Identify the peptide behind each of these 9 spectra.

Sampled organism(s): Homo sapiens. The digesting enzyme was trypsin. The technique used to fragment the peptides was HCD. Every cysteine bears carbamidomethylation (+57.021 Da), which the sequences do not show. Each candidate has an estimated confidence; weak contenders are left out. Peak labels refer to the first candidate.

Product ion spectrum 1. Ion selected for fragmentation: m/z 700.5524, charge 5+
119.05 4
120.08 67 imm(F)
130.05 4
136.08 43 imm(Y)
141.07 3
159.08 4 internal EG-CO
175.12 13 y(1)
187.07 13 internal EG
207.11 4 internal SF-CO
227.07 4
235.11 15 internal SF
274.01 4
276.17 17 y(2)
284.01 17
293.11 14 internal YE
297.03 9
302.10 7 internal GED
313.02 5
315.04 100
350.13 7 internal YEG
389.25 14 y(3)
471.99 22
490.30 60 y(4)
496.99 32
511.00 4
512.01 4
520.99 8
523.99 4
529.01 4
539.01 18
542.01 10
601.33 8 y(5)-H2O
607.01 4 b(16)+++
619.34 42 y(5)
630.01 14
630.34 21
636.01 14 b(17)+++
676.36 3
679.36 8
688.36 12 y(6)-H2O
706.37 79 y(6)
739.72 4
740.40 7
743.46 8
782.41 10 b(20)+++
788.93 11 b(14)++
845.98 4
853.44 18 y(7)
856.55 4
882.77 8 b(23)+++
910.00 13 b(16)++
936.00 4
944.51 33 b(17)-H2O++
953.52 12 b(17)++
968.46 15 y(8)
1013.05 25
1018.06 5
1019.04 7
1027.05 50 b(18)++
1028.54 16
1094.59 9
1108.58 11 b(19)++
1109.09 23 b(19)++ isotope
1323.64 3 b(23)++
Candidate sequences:
* AKRALSSQHQARIEIESFYEGEDFSETLTR (fairly high)
Formula: C151H236N44O52
Bonds covered: 14 of 29
Protein's organism: Homo sapiens
Measured neutral mass: 3497.726 Da
Stretches of unproven order: A1-E14, I15-E16, G21-E22

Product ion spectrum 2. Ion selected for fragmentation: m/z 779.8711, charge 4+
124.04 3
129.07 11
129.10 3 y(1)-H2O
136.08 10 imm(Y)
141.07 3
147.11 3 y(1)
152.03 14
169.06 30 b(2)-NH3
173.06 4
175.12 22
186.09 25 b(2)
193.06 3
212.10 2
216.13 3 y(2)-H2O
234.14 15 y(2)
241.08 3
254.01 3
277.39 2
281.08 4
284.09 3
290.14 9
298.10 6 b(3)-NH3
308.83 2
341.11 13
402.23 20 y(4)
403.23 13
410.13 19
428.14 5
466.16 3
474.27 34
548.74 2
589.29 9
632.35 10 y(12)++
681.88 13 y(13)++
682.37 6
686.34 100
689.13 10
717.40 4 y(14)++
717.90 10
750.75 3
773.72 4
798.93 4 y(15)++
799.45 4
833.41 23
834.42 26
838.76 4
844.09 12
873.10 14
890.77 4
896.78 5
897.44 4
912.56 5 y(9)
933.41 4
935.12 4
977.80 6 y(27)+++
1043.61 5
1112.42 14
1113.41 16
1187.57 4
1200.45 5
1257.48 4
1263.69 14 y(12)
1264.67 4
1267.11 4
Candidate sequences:
* GQEDASPDRFSNTDYAVGYMLRLGAPASK (fairly high)
Formula: C134H206N38O46S
Bonds covered: 9 of 28
Protein's organism: Homo sapiens
Measured neutral mass: 3115.455 Da
Stretches of unproven order: G1-Q2, E3-D14, G18-M20, L21-A25, P26-A27

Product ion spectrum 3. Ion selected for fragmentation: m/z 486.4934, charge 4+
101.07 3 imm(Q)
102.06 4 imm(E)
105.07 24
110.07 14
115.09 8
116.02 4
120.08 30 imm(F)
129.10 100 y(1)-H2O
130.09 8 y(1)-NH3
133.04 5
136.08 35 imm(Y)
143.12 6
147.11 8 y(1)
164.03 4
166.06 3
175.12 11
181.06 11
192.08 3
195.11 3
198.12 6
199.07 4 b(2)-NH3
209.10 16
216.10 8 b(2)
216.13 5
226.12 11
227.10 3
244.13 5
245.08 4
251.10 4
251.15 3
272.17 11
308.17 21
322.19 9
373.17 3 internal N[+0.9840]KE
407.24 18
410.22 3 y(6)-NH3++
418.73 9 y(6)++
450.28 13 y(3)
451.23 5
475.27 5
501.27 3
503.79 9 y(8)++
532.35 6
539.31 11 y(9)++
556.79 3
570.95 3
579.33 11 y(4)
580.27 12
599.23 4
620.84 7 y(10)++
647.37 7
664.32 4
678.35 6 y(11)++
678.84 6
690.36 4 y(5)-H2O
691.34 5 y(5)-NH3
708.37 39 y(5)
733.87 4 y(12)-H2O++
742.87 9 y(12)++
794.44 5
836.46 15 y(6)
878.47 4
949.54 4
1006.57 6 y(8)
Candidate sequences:
* SQN[+0.9840]KEDYAGLKEEFRK (fairly high)
Formula: C84H131N23O30
Bonds covered: 11 of 15
Protein's organism: Homo sapiens
Measured neutral mass: 1941.944 Da
Stretches of unproven order: S1-Q2, N3-K4, G9-L10, F14-R15

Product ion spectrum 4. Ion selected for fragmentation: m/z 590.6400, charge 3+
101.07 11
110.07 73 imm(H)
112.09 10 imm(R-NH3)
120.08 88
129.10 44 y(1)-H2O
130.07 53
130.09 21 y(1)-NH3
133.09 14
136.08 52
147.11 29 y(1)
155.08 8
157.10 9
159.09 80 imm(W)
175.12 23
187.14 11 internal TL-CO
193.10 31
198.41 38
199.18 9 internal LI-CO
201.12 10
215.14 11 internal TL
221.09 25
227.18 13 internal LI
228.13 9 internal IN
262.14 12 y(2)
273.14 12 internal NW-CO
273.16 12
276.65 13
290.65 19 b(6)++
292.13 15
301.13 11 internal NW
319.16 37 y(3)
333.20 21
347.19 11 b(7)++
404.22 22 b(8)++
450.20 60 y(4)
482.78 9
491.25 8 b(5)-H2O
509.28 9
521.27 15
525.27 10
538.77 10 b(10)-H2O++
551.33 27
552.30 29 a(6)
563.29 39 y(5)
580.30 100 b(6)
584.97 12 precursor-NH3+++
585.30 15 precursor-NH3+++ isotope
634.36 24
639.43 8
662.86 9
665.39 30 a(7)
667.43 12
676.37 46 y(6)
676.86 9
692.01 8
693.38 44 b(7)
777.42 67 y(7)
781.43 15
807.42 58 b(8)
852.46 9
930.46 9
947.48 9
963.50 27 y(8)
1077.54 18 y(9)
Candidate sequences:
* HRGASAINWTLIMGDK (fairly high)
Formula: C77H124N24O22S
Bonds covered: 10 of 15
Protein's organism: Homo sapiens
Measured neutral mass: 1768.898 Da
Stretches of unproven order: H1-A6

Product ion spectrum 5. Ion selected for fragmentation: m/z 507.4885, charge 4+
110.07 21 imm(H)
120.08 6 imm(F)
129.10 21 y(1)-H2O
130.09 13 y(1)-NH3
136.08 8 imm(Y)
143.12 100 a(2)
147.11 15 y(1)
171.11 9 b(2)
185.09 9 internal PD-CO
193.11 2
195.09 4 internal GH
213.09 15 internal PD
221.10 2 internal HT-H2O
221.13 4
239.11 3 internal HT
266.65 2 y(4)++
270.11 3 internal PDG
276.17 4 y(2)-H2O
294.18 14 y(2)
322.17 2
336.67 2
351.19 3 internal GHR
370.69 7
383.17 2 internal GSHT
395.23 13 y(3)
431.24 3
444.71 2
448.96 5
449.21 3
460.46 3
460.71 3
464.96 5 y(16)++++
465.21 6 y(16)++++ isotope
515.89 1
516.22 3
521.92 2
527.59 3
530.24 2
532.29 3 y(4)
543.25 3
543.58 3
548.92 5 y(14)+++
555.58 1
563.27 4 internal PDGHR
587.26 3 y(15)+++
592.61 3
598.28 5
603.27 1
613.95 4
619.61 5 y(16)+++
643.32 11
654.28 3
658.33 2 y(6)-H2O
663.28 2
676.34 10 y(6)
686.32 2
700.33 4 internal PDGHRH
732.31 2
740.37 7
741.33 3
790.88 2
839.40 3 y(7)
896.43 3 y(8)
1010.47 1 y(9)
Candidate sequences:
* GIPDGHRHM[+15.9949]NGYGSHTFK (high)
Formula: C87H127N29O26S
Bonds covered: 11 of 17
Protein's organism: Homo sapiens
Measured neutral mass: 2025.925 Da
Stretches of unproven order: G1-I2, G5-M9, G13-S14

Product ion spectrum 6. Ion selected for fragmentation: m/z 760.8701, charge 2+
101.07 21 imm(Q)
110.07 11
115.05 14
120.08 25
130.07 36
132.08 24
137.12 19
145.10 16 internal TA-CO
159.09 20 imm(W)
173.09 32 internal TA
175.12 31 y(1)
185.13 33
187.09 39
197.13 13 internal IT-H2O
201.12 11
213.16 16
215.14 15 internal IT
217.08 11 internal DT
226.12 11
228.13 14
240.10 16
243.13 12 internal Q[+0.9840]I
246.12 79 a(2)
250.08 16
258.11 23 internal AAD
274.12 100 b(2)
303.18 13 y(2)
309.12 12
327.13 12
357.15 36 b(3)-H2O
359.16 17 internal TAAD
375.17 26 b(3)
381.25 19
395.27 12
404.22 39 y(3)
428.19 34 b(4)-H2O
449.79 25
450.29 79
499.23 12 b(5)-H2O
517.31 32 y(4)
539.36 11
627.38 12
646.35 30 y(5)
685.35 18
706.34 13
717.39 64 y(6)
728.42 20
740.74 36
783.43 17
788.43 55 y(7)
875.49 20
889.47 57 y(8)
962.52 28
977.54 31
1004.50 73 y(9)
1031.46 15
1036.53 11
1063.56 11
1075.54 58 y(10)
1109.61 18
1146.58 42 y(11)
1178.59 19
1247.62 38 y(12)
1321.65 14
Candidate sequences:
* SWTAADTAAQ[+0.9840]ITQR (high)
Formula: C64H101N19O24
Bonds covered: 12 of 13
Measured neutral mass: 1519.726 Da
Stretches of unproven order: S1-W2

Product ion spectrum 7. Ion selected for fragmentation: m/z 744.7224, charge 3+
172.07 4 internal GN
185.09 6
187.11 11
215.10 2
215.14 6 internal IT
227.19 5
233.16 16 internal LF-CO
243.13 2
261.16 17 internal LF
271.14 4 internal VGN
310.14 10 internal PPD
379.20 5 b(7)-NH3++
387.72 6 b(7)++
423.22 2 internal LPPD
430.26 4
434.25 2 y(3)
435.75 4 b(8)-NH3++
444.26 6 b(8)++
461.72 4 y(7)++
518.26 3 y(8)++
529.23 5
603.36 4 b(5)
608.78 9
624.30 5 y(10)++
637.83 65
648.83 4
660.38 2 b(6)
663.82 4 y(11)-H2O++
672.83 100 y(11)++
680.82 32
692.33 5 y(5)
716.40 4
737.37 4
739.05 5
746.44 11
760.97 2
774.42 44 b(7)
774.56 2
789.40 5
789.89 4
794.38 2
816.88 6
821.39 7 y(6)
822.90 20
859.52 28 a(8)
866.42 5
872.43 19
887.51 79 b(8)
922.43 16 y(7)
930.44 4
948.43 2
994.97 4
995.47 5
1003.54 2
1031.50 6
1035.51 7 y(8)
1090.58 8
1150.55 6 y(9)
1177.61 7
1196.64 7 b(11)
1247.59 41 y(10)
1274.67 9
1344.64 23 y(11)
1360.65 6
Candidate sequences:
* SRLFVGNLPPDITEEEMRK with an M+1 precursor (fairly high)
Formula: C97H159N27O31S
Bonds covered: 11 of 18
Protein's organism: Homo sapiens
Measured neutral mass: 2231.145 Da (M+1 peak)
Stretches of unproven order: S1-V5, M17-K19

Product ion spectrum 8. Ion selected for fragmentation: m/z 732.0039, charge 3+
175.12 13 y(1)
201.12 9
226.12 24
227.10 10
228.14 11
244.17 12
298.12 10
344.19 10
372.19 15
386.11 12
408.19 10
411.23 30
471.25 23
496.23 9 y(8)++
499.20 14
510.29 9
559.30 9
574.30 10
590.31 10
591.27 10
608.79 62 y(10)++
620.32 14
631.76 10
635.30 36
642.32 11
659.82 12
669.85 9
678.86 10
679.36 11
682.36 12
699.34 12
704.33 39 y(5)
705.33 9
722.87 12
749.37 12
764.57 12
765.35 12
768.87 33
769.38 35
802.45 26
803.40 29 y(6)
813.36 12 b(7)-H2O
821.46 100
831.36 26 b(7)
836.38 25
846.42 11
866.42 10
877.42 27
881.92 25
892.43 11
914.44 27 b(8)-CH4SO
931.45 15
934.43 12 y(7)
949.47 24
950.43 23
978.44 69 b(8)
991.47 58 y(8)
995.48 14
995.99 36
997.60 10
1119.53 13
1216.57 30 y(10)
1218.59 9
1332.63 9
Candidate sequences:
* RAEM[+15.9949]EPTFPQGMVMFNHR (fairly high)
Formula: C94H144N28O27S3
Bonds covered: 7 of 17
Protein's organism: Homo sapiens
Measured neutral mass: 2192.990 Da
Stretches of unproven order: R1-T7, P9-Q10, M14-H17

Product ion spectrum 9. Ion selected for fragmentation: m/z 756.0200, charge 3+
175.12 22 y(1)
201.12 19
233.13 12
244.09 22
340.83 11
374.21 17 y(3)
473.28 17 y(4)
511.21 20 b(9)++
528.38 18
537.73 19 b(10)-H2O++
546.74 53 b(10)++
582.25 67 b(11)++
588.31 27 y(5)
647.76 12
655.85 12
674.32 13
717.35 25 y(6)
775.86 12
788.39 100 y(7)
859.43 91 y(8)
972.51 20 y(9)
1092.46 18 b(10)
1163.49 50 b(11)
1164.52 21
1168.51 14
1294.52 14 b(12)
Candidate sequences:
* ADRDESSPYAAMLAAQ[+0.9840]DVAQR (high)
Formula: C93H148N28O36S
Bonds covered: 11 of 20
Protein's organism: Homo sapiens
Measured neutral mass: 2265.038 Da
Stretches of unproven order: A1-Y9, A19-Q20